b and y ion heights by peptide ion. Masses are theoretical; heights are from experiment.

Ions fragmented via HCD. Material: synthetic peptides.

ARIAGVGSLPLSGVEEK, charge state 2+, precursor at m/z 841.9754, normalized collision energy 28
147.113	37	y1
276.155	45	y2
405.198	26	y3
412.267	6	b4
561.288	27	y5
568.357	11	b6
648.320	36	y6
704.401	10	b15^2
768.923	11	b16^2
825.494	100	b9
858.457	76	y8
1035.631	34	b11
1115.594	8	y11
1122.663	11	b12
1179.684	22	b13
1278.753	35	b14
1407.795	43	b15
1536.838	21	b16

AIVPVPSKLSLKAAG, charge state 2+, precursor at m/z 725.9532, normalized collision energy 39
147.076	3	y2
185.128	100	b2
218.114	2	y3
284.197	9	b3
346.208	8	y4
381.250	5	b4
394.255	2	y8^2
437.771	2	y9^2
459.293	3	y5
486.298	18	y10^2
546.325	6	y6
584.358	4	y12^2
659.409	5	y7
787.504	4	y8
874.536	4	y9
971.588	21	y10
1070.657	1	y11
1167.710	7	y12

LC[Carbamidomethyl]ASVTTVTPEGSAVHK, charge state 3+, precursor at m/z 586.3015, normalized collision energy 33
147.113	5	y1
274.122	20	b2
284.172	25	y2
345.159	5	b3
364.190	1	y7^2
383.240	7	y3
412.717	56	y8^2
432.191	4	b4
454.277	3	y4
463.241	14	y9^2
531.260	6	b5
598.331	25	y6
632.307	3	b6
727.373	17	y7
733.355	6	b7
824.426	100	y8
925.474	27	y9
1024.542	6	y10
1125.590	4	y11
1226.638	3	y12